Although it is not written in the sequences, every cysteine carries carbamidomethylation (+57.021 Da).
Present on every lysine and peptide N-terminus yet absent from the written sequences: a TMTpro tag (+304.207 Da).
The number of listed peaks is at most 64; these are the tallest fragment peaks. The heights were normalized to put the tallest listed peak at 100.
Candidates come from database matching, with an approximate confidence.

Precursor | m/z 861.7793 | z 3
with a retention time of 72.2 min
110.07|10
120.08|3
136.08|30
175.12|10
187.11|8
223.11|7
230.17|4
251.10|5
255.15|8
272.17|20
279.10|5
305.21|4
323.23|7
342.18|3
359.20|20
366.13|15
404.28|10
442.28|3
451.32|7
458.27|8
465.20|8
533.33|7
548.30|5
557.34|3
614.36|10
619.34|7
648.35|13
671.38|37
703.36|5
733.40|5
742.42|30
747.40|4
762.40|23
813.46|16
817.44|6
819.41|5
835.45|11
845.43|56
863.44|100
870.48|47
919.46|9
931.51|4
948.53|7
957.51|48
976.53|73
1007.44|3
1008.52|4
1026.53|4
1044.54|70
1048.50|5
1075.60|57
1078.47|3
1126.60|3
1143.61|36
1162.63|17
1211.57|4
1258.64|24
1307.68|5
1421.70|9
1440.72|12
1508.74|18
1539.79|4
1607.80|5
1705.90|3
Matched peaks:
m/z 175.12: y1
m/z 272.17: y2
m/z 359.20: y3
m/z 458.27: y4
m/z 557.34: y5
m/z 614.36: y6
m/z 671.38: y7
m/z 742.42: y8
m/z 813.46: y9
m/z 870.48: y10
m/z 957.51: y11
m/z 1044.54: y12
m/z 1143.61: y13
m/z 1258.64: y14
m/z 1421.70: y15
m/z 1508.74: y16
m/z 1607.80: y17
m/z 404.28: b1
m/z 533.33: b2
m/z 648.35: b3
m/z 762.40: b4
m/z 863.44: b5
m/z 976.53: b6
m/z 1075.60: b7
m/z 1162.63: b8
m/z 1440.72: b10
m/z 1539.79: b11
m/z 255.15: y2-NH3
m/z 342.18: y3-NH3
m/z 1026.53: y12-H2O
m/z 845.43: b5-H2O
m/z 1307.68: b9-H2O
m/z 835.45: a5
m/z 948.53: a6
m/z 187.11: int(VS)
m/z 223.11: int(SY-CO)
m/z 251.10: int(SY)
m/z 279.10: int(YD)
m/z 366.13: int(SYD)
m/z 465.20: int(VSYD)
m/z 136.08: Y immonium
m/z 305.21: whole tag
Sequence: VEDNTLVSYDVSSGAAGGVVSPR, very strong
Elemental formula: C104[13C]7H180N28[15N]2O40
Share of listed intensity explained: 89%
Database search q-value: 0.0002
Observed mass: 2582.316 Da
Order taken from the database: none

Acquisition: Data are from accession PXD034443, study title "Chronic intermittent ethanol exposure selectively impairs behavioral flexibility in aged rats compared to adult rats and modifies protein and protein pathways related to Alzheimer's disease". Species of origin: Rattus norvegicus. Experimental condition: material: hippocampus; time: young adult (8 weeks old at start); tmt mix: ethanol gavage and water gavage rats; fraction: 16. Proteolysis was carried out with trypsin. Which instrument? Q Exactive HF.